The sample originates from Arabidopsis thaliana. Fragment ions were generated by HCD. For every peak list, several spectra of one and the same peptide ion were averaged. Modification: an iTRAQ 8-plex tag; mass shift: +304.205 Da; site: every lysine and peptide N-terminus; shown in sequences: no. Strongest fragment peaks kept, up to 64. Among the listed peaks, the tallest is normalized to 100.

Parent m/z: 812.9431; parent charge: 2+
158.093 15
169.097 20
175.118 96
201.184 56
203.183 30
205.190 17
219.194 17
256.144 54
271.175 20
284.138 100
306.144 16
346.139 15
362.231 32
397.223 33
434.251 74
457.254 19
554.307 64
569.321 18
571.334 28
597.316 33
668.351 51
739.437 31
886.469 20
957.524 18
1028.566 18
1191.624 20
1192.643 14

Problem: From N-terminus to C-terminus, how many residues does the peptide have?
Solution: Number of residues: 11.

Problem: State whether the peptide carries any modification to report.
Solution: No, none to report.

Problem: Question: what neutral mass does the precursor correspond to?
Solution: From (m/z − 1.00728) × 2 we get 1623.872 Da.

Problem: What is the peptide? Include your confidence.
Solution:
1. EYAAFPAPWLR - 99%

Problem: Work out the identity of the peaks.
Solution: 158.09 is y1-NH3, 169.10 is int(PA), 175.12 is y1, 256.14 is int(PW-CO), 271.18 is y2-NH3, 284.14 is int(PW), 306.14 is int(YAA), 397.22 is int(PWL), 434.25 is b1, 457.25 is y3-NH3, 554.31 is y4-NH3, 569.32 is a2, 571.33 is y4, 597.32 is b2, 668.35 is b3, 886.47 is b5, 957.52 is y8, 1028.57 is y9, 1191.62 is y10, 1192.64 is y10 isotope

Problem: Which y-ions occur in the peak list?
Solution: y1, y4, y8, y9 and y10.

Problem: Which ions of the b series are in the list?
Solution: b1, b2, b3 and b5.

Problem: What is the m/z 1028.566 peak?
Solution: Ion: y9. m/z: 1028.566. Corresponds to the last 9 residues (AAFPAPWLR), charge 1+.

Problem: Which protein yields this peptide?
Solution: Glycine dehydrogenase (decarboxylating) 1, mitochondrial (GLDP1, Q94B78), residues 990 to 1000 (not unique: other genes encoding it, 1).